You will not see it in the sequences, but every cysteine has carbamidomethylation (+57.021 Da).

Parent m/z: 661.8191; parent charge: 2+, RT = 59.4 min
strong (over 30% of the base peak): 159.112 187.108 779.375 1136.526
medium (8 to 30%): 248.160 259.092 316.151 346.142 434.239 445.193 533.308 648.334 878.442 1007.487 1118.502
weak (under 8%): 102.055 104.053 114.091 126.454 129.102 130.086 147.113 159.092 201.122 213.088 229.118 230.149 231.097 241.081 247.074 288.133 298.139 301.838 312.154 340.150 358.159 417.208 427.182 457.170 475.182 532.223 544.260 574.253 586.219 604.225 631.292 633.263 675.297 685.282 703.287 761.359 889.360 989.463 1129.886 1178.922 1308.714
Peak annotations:
- y1, 147.113
- y2, 248.160
- y3, 434.239
- y4, 533.308
- y5, 648.334
- y6, 779.375
- y7, 878.442
- y8, 1007.487
- y9, 1136.526
- b2, 187.108
- b3, 316.151
- b4, 445.193
- b5, 544.260
- b6, 675.297
- y1-H2O, 129.102
- y1-NH3, 130.086
- y2-H2O, 230.149
- y3-NH3, 417.208
- y6-H2O, 761.359
- b3-H2O, 298.139
- b4-H2O, 427.182
- a2, 159.112
- int VE-CO, 201.122
- int VE, 229.118
- int EE-CO, 231.097
- int EE-H2O, 241.081
- int MD, 247.074
- int EE, 259.092
- int WT, 288.133
- int VEE-H2O, 340.150
- int VMD, 346.142
- int VEE, 358.159
- int EVMD, 475.182
- int MDVW, 532.223
- imm. E, 102.055
- imm. M, 104.053
- imm. W, 159.092
Likeliest peptide: SVEEVMDVWTK 0.99
Chemical formula: C58H91N13O20S | Monoisotopic mass: 1321.6224 Da | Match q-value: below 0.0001 | Protein: Aminopeptidase (SMACR_00380, A0A8S8ZP02) | Protein positions: 550-560

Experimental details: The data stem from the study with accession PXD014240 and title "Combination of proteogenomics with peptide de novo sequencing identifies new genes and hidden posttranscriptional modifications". Sample organism: Sordaria macrospora. Sample details: strain: R19027 (wild type); genotype: wild type; genome: PRJNA391581; material: mycelium; time: 7 days; medium: BMM liquid medium; method: trypsin digestion, pH 8. Protease for the digest: trypsin.